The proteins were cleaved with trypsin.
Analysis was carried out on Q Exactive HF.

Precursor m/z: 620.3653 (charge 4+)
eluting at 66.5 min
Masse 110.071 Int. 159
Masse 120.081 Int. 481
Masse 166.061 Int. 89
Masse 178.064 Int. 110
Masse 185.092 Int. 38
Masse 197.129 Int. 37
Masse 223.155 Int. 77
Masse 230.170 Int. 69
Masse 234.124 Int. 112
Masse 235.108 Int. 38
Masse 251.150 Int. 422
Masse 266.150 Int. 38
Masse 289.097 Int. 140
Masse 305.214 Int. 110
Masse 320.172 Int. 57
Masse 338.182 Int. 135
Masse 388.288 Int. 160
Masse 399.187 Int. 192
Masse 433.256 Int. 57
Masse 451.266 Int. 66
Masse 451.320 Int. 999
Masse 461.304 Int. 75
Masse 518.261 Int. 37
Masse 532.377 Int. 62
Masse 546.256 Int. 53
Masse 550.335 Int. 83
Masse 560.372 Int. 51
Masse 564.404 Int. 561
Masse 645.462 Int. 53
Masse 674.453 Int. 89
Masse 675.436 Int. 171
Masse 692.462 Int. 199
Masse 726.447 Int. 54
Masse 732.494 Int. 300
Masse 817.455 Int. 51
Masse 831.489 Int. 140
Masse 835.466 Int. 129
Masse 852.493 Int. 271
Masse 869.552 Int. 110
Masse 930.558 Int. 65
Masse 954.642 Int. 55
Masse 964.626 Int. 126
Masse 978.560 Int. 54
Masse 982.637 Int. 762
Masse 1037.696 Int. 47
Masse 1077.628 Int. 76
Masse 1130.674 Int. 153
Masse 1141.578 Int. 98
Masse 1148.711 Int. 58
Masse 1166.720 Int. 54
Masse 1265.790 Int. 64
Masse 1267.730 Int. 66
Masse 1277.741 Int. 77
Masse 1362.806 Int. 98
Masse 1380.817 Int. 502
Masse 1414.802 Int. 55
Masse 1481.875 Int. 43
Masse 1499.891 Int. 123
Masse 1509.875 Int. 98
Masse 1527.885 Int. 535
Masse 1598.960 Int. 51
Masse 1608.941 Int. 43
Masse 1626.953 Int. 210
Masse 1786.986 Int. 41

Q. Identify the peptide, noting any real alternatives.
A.
1) LHSLVK(+304.21)PSVDFVC(+57.02)QLK(+304.21) - firm, 99%

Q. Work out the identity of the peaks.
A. {"451.320": "y1", "564.404": "y2", "692.462": "y3", "852.493": "y4", "251.150": "b2", "338.182": "b3", "451.266": "b4", "550.335": "b5", "982.637": "b6", "1166.720": "b8", "1265.790": "b9", "1380.817": "b10", "1527.885": "b11", "1626.953": "b12", "1786.986": "b13", "674.453": "y3-H2O", "675.436": "y3-NH3", "835.466": "y4-NH3", "320.172": "b3-H2O", "433.256": "b4-H2O", "964.626": "b6-H2O", "1148.711": "b8-H2O", "1362.806": "b10-H2O", "1509.875": "b11-H2O", "1608.941": "b12-H2O", "223.155": "a2", "954.642": "a6", "1499.891": "a11", "1598.960": "a12", "185.092": "PS internal", "289.097": "C(+57.02)Q internal", "399.187": "PSVD internal", "532.377": "VK(+304.21) internal", "546.256": "PSVDF internal", "645.462": "LVK(+304.21) internal", "732.494": "SLVK(+304.21) internal", "110.071": "H immonium", "120.081": "F immonium", "305.214": "intact tag"}

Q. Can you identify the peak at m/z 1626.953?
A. The ion observed at m/z 1626.953 is b12. It represents the first 12 residues (LHSLVKPSVDFV), charge 1+.